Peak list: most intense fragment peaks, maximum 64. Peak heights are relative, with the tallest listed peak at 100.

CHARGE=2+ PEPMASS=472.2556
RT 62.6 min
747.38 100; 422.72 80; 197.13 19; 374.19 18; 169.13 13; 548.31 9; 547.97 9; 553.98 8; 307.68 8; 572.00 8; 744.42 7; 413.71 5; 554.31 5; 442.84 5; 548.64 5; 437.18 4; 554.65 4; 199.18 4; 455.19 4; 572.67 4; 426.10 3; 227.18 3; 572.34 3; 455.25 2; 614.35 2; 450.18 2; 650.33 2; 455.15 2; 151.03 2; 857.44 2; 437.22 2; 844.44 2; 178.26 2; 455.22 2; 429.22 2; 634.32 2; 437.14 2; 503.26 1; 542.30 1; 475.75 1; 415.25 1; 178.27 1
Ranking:
1) VPPFTFHV (prob. 0.99)
Molecular formula: C48H66N10O10
Calculated monoisotopic mass: 942.4963 Da
Share of listed intensity explained: 67%
Backbone bonds with an ion: 6 of 7
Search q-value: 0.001
Protein match: Caveolae-associated protein 1 (CAVIN1, Q6NZI2)
Taxon: Homo sapiens
Annotated peaks:
- y4, 503.26
- y5, 650.33
- y6, 747.38
- y6++, 374.19
- y7, 844.44
- y7++, 422.72
- b2, 197.13
- b5, 542.30
- b7++, 413.71
- a2, 169.13

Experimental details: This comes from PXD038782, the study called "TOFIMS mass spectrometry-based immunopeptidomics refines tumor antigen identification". The sample under study is from Homo sapiens. Conditions of this sample: extract: HLA ligand immunoaffinity purification; method: Orbitrap Fusion Lumos DDA. Sample preparation did not include digestion with a protease. The data were collected using CID fragmentation.